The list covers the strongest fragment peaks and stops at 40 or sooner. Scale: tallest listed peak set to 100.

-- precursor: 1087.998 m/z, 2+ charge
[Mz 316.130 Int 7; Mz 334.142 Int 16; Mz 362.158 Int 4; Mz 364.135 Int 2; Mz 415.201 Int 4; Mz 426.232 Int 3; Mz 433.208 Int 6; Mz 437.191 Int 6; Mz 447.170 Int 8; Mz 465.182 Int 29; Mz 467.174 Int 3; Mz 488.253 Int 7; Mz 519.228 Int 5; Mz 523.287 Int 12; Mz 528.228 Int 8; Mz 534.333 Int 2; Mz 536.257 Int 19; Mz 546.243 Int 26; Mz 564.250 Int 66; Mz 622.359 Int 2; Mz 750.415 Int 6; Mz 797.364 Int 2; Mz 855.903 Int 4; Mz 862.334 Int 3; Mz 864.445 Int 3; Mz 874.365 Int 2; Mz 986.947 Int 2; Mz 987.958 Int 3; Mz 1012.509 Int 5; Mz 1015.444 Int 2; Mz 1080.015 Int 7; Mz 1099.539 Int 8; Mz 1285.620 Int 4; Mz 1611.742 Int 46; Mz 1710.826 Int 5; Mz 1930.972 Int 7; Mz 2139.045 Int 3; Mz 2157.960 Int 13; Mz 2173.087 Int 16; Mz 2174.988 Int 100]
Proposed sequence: TTMMVPDNWSFDQVYNVK
Confidence in the match: 0.99
Elemental formula: C97H143N23O30S2
Intensity explained: 79%
Neutral mass: 2173.981 Da
Residues the ladder does not order: P6-N8, F11-D12, Y15-K18
Identified fragments:
[Mz 316.130 Int 7 [b3-H2O+]; Mz 334.142 Int 16 [b3+]; Mz 362.158 Int 4 [internal MMV]; Mz 364.135 Int 2 [internal TMM]; Mz 415.201 Int 4 [unknown]; Mz 426.232 Int 3 [unknown]; Mz 433.208 Int 6 [unknown]; Mz 437.191 Int 6 [a4+]; Mz 447.170 Int 8 [b4-H2O+]; Mz 465.182 Int 29 [b4+]; Mz 467.174 Int 3 [unknown]; Mz 488.253 Int 7 [unknown]; Mz 519.228 Int 5 [unknown]; Mz 523.287 Int 12 [y4+]; Mz 528.228 Int 8 [unknown]; Mz 534.333 Int 2 [unknown]; Mz 536.257 Int 19 [a5+]; Mz 546.243 Int 26 [b5-H2O+]; Mz 564.250 Int 66 [b5+]; Mz 622.359 Int 2 [y5+]; Mz 750.415 Int 6 [y6+]; Mz 797.364 Int 2 [y13-H2O++]; Mz 855.903 Int 4 [y14++]; Mz 862.334 Int 3 [unknown]; Mz 864.445 Int 3 [unknown]; Mz 874.365 Int 2 [unknown]; Mz 986.947 Int 2 [y16++]; Mz 987.958 Int 3 [unknown]; Mz 1012.509 Int 5 [y8+]; Mz 1015.444 Int 2 [unknown]; Mz 1080.015 Int 7 [unknown]; Mz 1099.539 Int 8 [y9+]; Mz 1285.620 Int 4 [y10+]; Mz 1611.742 Int 46 [y13+]; Mz 1710.826 Int 5 [unknown]; Mz 1930.972 Int 7 [unknown]; Mz 2139.045 Int 3 [unknown]; Mz 2157.960 Int 13 [unknown]; Mz 2173.087 Int 16 [unknown]; Mz 2174.988 Int 100 [parent+]]

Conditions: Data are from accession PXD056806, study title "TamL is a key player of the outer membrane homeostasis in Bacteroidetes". Taxonomy: Flavobacterium johnsoniae. Conditions of this sample: medium: CYE medium. The protein sample was treated with trypsin for digestion. Instrument of acquisition: timsTOF Pro.